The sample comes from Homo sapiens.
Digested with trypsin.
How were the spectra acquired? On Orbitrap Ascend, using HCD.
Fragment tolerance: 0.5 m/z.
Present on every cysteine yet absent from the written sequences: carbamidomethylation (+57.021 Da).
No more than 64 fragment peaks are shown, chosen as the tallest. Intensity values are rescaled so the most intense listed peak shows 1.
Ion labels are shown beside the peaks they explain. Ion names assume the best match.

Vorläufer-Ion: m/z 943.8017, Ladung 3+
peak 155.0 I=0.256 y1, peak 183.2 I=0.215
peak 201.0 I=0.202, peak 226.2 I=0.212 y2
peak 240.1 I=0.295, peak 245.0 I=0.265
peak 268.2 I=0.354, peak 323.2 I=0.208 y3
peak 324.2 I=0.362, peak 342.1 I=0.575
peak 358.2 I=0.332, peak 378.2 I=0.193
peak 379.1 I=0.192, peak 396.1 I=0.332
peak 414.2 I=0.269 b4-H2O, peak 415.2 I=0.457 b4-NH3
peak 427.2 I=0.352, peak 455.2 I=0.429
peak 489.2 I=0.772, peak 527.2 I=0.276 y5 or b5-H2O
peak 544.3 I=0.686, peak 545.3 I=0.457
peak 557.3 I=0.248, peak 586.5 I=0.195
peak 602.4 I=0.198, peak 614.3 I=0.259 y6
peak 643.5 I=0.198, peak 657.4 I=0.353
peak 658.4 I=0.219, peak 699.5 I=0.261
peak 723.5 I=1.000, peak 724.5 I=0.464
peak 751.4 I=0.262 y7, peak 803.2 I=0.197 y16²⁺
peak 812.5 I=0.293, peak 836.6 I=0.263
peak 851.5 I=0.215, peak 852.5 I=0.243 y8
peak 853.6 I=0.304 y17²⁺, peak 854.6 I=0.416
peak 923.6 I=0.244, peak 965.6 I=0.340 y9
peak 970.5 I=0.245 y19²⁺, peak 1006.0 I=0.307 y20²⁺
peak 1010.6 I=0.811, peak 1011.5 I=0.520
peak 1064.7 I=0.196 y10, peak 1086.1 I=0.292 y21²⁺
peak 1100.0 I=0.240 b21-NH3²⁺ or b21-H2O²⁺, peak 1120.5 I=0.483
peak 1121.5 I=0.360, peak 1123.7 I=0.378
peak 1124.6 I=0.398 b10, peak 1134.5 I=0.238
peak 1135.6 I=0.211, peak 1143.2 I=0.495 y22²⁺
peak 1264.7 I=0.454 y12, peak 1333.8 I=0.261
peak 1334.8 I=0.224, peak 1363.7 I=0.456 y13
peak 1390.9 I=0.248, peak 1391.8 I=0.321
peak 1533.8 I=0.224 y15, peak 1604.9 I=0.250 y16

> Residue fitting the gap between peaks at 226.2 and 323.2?
The gap is 97.0, which matches proline (P), residue mass 97.1.

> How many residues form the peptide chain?
The peptide has 27 residues.

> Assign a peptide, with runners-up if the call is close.
ENSTLNCASFTAGIVEAVLTHSGFPAK[Label:13C(6)15N(2)]
Chance of being right: 0.99

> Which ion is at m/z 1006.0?
It is y20²⁺ at m/z 1006.0: the last 20 residues (ASFTAGIVEAVLTHSGFPAK), charge 2+.

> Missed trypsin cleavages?
Zero missed sites.